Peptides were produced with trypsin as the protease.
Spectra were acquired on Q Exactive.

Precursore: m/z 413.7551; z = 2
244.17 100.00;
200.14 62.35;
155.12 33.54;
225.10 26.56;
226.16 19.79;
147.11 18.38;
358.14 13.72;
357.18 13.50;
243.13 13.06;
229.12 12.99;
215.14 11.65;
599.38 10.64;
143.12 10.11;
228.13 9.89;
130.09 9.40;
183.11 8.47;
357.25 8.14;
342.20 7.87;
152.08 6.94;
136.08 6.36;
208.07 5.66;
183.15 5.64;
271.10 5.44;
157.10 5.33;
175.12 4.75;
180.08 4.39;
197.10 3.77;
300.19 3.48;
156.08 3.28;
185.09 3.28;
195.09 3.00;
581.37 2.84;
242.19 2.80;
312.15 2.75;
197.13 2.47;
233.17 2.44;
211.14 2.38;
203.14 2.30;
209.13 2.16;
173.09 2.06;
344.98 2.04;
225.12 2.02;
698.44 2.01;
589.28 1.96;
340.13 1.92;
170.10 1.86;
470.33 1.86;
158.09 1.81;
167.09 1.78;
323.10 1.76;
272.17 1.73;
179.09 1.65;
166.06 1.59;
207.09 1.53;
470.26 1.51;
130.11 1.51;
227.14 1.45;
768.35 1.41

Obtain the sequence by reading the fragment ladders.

For precursor m/z 413.7551 and charge 2+: neutral mass 825.496 Da.

y series (read from the C-terminus; start 19.018, water plus a proton):
y1 147.11: +128.09 = K
y2 244.17: +97.06 = P
y3 357.25: +113.08 = L/I
y4 470.33: +113.08 = L/I
y5 599.38: +129.05 = E
y6 698.44: +99.06 = V
Whole peptide (MH+) minus the last y ion: 128.06 = A with the terminal +57.02

For the b series, read from the N-terminus and start from a proton (1.007):
b2 228.13: +227.12 = tentatively A + R, or L/I + N, or Q + V, order unknown
b3 357.18: +129.05 = E
b4 470.26: +113.08 = L/I
From the final b ion to the full peptide (MH+, water subtracted): 338.23 = an unread stretch

Spectrum assigned to [+57.0215]-AVEIIPK (calc. 825.496 Da). These steps cannot tell L from I.

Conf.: high
Matched peaks: 130.09 is y1-NH3, 147.11 is y1, 183.15 is IP-CO internal, 200.14 is a2, 211.14 is IP internal, 215.14 is EI-CO internal, 225.12 is EI-H2O internal, 226.16 is y2-H2O, 227.14 is y2-NH3, 228.13 is b2, 229.12 is VE internal, 243.13 is EI internal, 244.17 is y2, 300.19 is y5 2+, 342.20 is VEI internal, 357.18 is b3, 357.25 is y3, 470.26 is b4, 470.33 is y4, 581.37 is y5-H2O, 599.38 is y5, 698.44 is y6